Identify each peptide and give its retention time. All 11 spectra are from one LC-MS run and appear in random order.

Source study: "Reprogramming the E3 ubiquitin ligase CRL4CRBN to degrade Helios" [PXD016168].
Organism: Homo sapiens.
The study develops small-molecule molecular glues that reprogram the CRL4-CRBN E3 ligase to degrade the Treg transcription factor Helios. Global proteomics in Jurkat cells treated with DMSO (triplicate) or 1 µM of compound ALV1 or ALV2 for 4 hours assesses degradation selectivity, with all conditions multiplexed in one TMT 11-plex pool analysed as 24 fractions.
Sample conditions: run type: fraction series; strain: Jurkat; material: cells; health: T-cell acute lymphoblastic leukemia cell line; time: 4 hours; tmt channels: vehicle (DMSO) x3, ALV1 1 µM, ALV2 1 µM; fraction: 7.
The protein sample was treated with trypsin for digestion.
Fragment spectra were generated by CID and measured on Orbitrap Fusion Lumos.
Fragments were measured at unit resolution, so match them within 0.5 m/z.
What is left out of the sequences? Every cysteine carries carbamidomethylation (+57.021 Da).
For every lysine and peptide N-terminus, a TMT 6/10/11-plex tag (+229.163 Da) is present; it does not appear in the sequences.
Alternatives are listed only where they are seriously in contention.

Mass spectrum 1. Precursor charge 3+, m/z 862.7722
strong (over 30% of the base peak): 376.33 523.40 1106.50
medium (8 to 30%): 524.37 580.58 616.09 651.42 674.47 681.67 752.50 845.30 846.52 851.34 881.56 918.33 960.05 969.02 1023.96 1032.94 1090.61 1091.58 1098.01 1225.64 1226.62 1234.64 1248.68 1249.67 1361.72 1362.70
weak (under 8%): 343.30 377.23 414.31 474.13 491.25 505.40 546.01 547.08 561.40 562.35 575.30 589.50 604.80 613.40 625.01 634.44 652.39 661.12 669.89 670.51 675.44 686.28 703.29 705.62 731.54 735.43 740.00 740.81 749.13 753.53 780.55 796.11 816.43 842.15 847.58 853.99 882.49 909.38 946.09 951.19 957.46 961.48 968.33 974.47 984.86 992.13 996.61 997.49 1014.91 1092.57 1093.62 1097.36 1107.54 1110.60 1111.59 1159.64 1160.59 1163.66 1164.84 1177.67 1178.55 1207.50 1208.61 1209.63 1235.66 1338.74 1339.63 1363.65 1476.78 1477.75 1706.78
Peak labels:
376.33: y(1) +K
523.40: y(2) +F
651.42: y(3) +Q
752.50: y(4) +T
881.56: y(5) +E
996.61: y(6) +D
1110.60: y(7) +N
1225.64: y(8) +D
1338.74: y(9) +L
669.89: y(9)^2
705.62: y(10)^2 +A
343.30: b(1) +I
414.31: b(2) +A
561.40: b(3) +F
674.47: b(4) +L
731.54: b(5) +G
961.48: b(7) +DD
1090.61: b(8) +E
1177.67: b(9) +S
1248.68: b(10) +A
625.01: b(10)^2
1361.72: b(11) +L
681.67: b(11)^2
1476.78: b(12) +D
918.33: b(15)^2 +NDE
1032.94: b(17)^2 +TQ
1106.50: b(18)^2 +F
505.40: y(2)-H2O
634.44: y(3)-NH3
735.43: y(4)-NH3
1093.62: y(7)-NH3
1208.61: y(8)-NH3
1159.64: b(9)-H2O
580.58: b(9)-H2O^2
616.09: b(10)-H2O^2
377.23: y(1) iso1
524.37: y(2) iso1
652.39: y(3) iso1
753.53: y(4) iso1
882.49: y(5) iso1
1160.59: b(9)-H2O iso1
1178.55: b(9) iso1
1209.63: y(8)-NH3 iso1
1339.63: y(9) iso1
Call: IAFLGDDESALDNDETQFK (high)
RT (min): 182.9

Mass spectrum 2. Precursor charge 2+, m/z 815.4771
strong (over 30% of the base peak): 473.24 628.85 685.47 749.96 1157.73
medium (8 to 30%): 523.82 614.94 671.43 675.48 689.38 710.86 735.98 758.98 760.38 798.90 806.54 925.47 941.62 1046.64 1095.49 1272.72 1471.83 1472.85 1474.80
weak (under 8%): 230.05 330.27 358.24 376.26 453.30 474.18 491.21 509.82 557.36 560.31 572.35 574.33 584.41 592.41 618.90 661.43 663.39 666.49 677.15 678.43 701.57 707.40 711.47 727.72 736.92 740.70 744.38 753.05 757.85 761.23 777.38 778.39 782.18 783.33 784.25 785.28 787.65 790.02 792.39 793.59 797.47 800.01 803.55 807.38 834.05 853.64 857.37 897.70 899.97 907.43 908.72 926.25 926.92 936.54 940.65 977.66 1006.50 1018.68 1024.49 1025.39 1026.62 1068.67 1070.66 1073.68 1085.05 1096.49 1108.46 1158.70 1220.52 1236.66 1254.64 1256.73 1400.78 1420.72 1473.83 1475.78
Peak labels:
584.41: y(5)
941.62: y(6) +K
1070.66: y(7) +E
1157.73: y(8) +S
1272.72: y(9) +D
358.24: b(1) +Q
473.24: b(2) +D
560.31: b(3) +S
689.38: b(4) +E
1046.64: b(5) +K
523.82: b(5)^2
1256.73: b(7) +PL
628.85: b(7)^2
685.47: b(8)^2 +L
749.96: b(9)^2 +E
1254.64: y(9)-H2O
671.43: b(4)-H2O
330.27: a(1)
661.43: a(4)
806.54: precursor-H2O^2
474.18: b(2) iso1
1158.70: y(8) iso1
Call: QDSEKPLLEL (high)
RT (min): 135.4

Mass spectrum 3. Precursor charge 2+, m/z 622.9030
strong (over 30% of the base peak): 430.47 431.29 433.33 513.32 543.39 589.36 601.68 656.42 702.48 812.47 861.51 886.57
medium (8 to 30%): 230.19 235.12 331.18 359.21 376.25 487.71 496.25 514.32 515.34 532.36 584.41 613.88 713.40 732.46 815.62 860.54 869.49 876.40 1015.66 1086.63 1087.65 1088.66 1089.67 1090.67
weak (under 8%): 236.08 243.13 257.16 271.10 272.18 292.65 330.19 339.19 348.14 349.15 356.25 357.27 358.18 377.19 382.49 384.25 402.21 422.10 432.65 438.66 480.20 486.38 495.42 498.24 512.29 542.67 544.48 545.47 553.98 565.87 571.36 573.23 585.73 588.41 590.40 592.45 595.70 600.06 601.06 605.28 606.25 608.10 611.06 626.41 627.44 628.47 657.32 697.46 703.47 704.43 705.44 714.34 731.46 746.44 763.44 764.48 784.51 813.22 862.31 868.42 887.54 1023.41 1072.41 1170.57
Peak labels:
376.25: y(1) +K
433.33: y(2) +G
532.36: y(3) +V
589.36: y(4) +G
702.48: y(5) +I
815.62: y(6) +I
886.57: y(7) +A
359.21: b(1) +E
543.39: b(3) +AI
656.42: b(4) +I
713.40: b(5) +G
812.47: b(6) +V
869.49: b(7) +G
331.18: a(1)
402.21: a(2)
784.51: a(6)
613.88: precursor-H2O^2
377.19: y(1) iso1
544.48: b(3) iso1
590.40: y(4) iso1
657.32: b(4) iso1
703.47: y(5) iso1
714.34: b(5) iso1
887.54: y(7) iso1
Call: EAIIGVGK (high)
RT (min): 77.1

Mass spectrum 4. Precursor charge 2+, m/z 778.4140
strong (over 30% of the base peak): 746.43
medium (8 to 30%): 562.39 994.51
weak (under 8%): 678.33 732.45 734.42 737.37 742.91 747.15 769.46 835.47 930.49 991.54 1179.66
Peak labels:
562.39: y(2) +WK
734.42: y(4) +GD
994.51: b(8)
Call: M[Oxidation]TSGVTGDWK (high)
RT (min): 55.3

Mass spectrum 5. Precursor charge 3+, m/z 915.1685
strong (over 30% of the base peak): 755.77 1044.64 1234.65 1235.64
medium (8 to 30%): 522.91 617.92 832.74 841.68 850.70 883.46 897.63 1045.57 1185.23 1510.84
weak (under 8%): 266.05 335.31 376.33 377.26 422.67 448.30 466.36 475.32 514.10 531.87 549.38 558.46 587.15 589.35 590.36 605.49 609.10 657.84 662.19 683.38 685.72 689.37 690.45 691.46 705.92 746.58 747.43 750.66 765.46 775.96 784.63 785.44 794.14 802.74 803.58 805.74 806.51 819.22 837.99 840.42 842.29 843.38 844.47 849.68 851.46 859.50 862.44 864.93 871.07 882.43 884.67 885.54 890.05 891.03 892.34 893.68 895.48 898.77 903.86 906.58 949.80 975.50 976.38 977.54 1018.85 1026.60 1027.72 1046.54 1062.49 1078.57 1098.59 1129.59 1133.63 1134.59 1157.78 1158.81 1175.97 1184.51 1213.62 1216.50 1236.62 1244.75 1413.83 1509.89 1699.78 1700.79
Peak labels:
376.33: y(1) +K
475.32: y(2) +V
589.35: y(3) +N
690.45: y(4) +T
1044.64: y(8)
522.91: y(8)^2
1157.78: y(9) +L
1244.75: y(10) +S
1509.89: y(13) +PPA
755.77: y(13)^2
862.44: b(8)
975.50: b(9) +L
1062.49: b(10) +S
1133.63: b(11) +A
1234.65: b(12) +T
617.92: b(12)^2
850.70: b(17)^2
832.74: y(15)-H2O^2
844.47: b(8)-H2O
705.92: b(14)-H2O^2
841.68: y(15)^2 or b(17)-H2O^2
377.26: y(1) iso1
691.46: y(4) iso1
976.38: b(9) iso1
1045.57: y(8) iso1
1134.59: b(11) iso1
1158.81: y(9) iso1
1235.64: b(12) iso1
Call: GDGGSTTGLSATPPASLPGSLTNVK (high)
RT (min): 139.9

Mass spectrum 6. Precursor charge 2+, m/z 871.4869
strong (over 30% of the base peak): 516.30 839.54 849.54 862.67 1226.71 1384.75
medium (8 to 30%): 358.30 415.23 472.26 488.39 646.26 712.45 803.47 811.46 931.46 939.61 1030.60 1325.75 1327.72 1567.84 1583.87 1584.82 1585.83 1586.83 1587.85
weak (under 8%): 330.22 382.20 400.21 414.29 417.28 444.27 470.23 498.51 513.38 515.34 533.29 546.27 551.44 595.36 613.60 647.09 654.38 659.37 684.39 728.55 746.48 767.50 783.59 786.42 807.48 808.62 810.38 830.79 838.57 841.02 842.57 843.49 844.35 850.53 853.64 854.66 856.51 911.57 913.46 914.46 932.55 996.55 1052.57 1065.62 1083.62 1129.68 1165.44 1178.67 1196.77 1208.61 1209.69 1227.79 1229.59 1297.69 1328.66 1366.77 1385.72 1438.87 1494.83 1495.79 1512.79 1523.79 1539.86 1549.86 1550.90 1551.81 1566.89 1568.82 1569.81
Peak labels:
417.28: y(3) +LER
659.37: y(5) +LE
803.47: y(7) +GS
931.46: y(8) +Q
1030.60: y(9) +V
1129.68: y(10) +V
1226.71: y(11) +P
1327.72: y(12) +T
1384.75: y(13) +G
358.30: b(1) +Q
415.23: b(2) +G
516.30: b(3) +T
712.45: b(5) +PV
811.46: b(6) +V
939.61: b(7) +Q
996.55: b(8) +G
1083.62: b(9) +S
1196.77: b(10) +L
1325.75: b(11) +E
1438.87: b(12) +L
1567.84: b(13) +E
400.21: y(3)-NH3
913.46: y(8)-H2O
914.46: y(8)-NH3
1209.69: y(11)-NH3
1065.62: b(9)-H2O
1178.67: b(10)-H2O
330.22: a(1)
488.39: a(3)
684.39: a(5)
783.59: a(6)
862.67: precursor-H2O^2
932.55: y(8) iso1
1227.79: y(11) iso1
1328.66: y(12) iso1
1385.72: y(13) iso1
1568.82: b(13) iso1
Call: QGTPVVQGSLELER (high)
RT (min): 75.0

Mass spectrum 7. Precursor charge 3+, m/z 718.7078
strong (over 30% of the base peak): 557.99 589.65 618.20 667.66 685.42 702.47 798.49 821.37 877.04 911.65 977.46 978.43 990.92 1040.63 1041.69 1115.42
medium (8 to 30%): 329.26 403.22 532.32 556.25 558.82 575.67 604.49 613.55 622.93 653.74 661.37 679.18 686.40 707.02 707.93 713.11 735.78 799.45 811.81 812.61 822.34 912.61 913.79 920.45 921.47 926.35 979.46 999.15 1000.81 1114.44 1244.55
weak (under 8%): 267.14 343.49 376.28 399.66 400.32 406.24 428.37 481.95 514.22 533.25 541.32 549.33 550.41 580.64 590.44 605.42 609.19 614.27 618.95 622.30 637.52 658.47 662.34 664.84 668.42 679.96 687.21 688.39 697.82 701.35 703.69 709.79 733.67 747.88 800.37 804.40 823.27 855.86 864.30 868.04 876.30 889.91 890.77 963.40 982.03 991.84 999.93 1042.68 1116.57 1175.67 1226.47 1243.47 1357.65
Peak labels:
403.22: y(3) +VER
532.32: y(4) +E
661.37: y(5) +E
821.37: y(6) +C
920.45: y(7) +V
977.46: y(8) +G
1114.44: y(9) +H
557.99: y(9)^2
1243.47: y(10) +E
622.30: y(10)^2
679.18: y(11)^2 +L
735.78: y(12)^2 +L
329.26: b(1) +V
428.37: b(2) +V
556.25: b(3) +Q
685.42: b(4) +E
798.49: b(5) +L
911.65: b(6) +L
1040.63: b(7) +E
589.65: b(8)^2 +H
618.20: b(9)^2 +G
667.66: b(10)^2 +V
811.81: b(12)^2 +CE
926.35: b(14)^2 +EV
990.92: b(15)^2 +E
400.32: a(2)
713.11: precursor-H2O^3
662.34: y(5) iso1
686.40: b(4) iso1
799.45: b(5) iso1
921.47: y(7) iso1
Call: VVQELLEHGVCEEVER (high)
RT (min): 151.0

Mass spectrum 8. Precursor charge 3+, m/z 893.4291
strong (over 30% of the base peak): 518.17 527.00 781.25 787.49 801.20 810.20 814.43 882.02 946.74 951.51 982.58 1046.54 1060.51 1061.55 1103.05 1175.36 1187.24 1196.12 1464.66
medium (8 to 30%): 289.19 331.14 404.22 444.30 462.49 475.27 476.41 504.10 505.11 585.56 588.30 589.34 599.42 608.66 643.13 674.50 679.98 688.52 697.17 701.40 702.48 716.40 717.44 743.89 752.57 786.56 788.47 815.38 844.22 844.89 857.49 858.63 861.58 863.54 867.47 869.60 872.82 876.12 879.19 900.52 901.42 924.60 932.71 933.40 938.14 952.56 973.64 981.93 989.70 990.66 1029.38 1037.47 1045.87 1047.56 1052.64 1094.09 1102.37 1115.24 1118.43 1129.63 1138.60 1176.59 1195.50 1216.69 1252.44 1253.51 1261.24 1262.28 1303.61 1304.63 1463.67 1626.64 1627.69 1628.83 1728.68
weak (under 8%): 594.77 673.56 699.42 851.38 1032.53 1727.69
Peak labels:
289.19: y(3) +GGR
404.22: y(4) +D
475.27: y(5) +A
588.30: y(6) +L
716.40: y(7) +Q
787.49: y(8) +A
900.52: y(9) +L
1060.51: y(10) +C
1303.61: y(12) +QD
1463.67: y(13) +C
1626.64: y(14) +Y
1727.69: y(15) +T
989.70: y(17)^2 +LH
1118.43: y(19)^2 +PC
331.14: b(1) +T
444.30: b(2) +L
701.40: b(4) +PC
814.43: b(5) +L
951.51: b(6) +H
476.41: b(6)^2
1052.64: b(7) +T
527.00: b(7)^2
688.52: b(9)^2 +YC
752.57: b(10)^2 +Q
810.20: b(11)^2 +D
946.74: b(13)^2 +CL
981.93: b(14)^2 +A
1195.50: b(18)^2
699.42: y(7)-NH3
589.34: y(6) iso1
702.48: b(4) iso1
717.44: y(7) iso1
788.47: y(8) iso1
815.38: b(5) iso1
952.56: b(6) iso1
Call: TLPCLHTYCQDCLAQLADGGR (high)
RT (min): 138.1

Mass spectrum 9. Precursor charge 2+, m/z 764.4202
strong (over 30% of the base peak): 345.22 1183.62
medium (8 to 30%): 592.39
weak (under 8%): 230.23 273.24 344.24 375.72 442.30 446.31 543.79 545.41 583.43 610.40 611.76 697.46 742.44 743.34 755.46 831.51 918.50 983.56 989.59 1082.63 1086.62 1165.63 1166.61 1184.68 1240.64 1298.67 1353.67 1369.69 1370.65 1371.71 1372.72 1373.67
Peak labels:
446.31: y(4)
545.41: y(5) +V
831.51: y(8) +ASQ
918.50: y(9) +S
989.59: y(10) +A
1086.62: y(11) +P
543.79: y(11)^2
442.30: b(2) +DP
610.40: b(4) +PA
697.46: b(5) +S
983.56: b(8) +ASQ
1082.63: b(9) +V
1240.64: b(11) +TG
1353.67: b(12) +I
742.44: y(7)-H2O
592.39: b(4)-H2O
345.22: y(3) or b(1)
1183.62: y(12) or b(10)
755.46: precursor-H2O^2
Call: DPPASASQVTGIR (high)
RT (min): 40.1

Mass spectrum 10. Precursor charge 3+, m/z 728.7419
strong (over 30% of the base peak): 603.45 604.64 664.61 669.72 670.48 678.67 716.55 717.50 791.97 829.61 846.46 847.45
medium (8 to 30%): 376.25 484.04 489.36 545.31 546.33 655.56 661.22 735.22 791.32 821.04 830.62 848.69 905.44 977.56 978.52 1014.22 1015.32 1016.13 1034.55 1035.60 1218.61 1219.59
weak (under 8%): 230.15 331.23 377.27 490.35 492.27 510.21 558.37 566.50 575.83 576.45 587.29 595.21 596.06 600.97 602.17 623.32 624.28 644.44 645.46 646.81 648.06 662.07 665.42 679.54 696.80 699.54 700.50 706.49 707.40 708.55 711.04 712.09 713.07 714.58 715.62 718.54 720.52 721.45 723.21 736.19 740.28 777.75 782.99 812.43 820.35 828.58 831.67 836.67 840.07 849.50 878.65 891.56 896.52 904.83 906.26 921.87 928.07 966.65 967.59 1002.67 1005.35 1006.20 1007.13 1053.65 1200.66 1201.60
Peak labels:
376.25: y(1) +K
489.36: y(2) +I
603.45: y(3) +N
716.55: y(4) +I
829.61: y(5) +I
966.65: y(6) +H
484.04: y(6)^2
1053.65: y(7) +S
669.72: y(10)^2 +MGP
331.23: b(1) +T
545.31: b(3) +VD
644.44: b(4) +V
846.46: b(6) +SD
977.56: b(7) +M
1034.55: b(8) +G
1218.61: b(10) +PS
678.67: b(11)^2 +H
735.22: b(12)^2 +I
791.32: b(13)^2 +I
905.44: b(15)^2 +NI
1035.60: y(7)-H2O
377.27: y(1) iso1
490.35: y(2) iso1
546.33: b(3) iso1
847.45: b(6) iso1
967.59: y(6) iso1
Call: TVDVSDMGPSHIINIK (high)
RT (min): 132.1

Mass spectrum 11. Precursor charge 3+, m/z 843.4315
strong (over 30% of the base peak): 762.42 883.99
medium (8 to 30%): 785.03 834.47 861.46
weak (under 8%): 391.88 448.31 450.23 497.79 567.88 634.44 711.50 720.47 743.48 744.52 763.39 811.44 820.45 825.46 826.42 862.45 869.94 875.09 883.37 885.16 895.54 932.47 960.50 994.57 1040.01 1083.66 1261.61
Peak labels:
450.23: y(4)
762.42: y(7) +PSQ
861.46: y(8) +V
960.50: y(9) +V
1261.61: y(12) +GDE
895.54: b(7)
994.57: b(8) +V
634.44: b(11)^2 +SAD
720.47: b(13)^2 +GD
785.03: b(14)^2 +E
834.47: b(15)^2 +V
883.99: b(16)^2 +V
1040.01: b(19)^2 +PSQ
825.46: b(15)-H2O^2
875.09: b(16)-H2O^2
763.39: y(7) iso1
862.45: y(8) iso1
Call: HSGSLALVSADGDEVVPSQSTSR (high)
RT (min): 67.5